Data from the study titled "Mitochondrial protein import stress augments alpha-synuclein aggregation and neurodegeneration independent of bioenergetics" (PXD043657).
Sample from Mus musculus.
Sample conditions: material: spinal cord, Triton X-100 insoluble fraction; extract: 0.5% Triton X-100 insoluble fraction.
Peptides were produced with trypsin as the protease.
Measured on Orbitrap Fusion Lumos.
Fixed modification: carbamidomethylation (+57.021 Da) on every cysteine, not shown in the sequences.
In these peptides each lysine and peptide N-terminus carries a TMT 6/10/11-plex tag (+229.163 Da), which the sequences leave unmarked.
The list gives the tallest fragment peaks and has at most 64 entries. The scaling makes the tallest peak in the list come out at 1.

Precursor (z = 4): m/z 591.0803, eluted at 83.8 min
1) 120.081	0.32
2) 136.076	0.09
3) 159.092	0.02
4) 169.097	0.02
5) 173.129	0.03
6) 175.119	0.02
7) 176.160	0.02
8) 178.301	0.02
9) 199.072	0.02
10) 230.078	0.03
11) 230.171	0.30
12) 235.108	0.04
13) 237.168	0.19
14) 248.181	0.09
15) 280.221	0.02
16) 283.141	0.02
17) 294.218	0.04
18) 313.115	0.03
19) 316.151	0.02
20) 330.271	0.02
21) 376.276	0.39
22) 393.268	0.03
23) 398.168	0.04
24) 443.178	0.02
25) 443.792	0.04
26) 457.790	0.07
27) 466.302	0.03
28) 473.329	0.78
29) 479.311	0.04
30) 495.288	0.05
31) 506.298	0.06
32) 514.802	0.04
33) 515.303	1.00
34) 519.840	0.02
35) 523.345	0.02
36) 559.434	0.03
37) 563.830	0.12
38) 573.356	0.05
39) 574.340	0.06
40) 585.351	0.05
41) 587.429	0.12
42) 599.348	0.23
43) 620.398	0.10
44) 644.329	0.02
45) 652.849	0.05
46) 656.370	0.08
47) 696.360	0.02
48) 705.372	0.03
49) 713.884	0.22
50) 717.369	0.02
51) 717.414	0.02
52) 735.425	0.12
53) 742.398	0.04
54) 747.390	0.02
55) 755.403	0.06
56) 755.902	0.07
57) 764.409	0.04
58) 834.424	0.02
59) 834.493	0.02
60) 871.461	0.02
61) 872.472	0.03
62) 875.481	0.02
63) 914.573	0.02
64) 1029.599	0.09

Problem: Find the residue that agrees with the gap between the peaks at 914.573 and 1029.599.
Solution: Subtraction gives 115.026, which matches the residue mass of aspartate (D) (115.027).

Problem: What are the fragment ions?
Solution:
y1: 376.276
y2: 473.329
y2++: 237.168
y3: 620.398
y4: 735.425
y5: 834.493
b1: 587.429
b1++: 294.218
b3++: 393.268
b4: 914.573
b4++: 457.790
b5: 1029.599
b5++: 515.303
b6++: 563.830
b7++: 599.348
b8++: 656.370
b9++: 713.884
b10++: 764.409
b12++: 871.461
y4-H2O: 717.414
b5-H2O++: 506.298
b9-NH3++: 705.372
b10-H2O++: 755.403
a1: 559.434
int(PA): 169.097
int(ND): 230.078
int(PAN): 283.141
int(DTV): 316.151
int(DPAN): 398.168
int(PTED): 443.178
imm. F: 120.081
whole tag: 230.171
b10-H2O++ iso1: 755.902

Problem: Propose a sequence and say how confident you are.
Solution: KPTEDPANDTVDFPK, probability 99%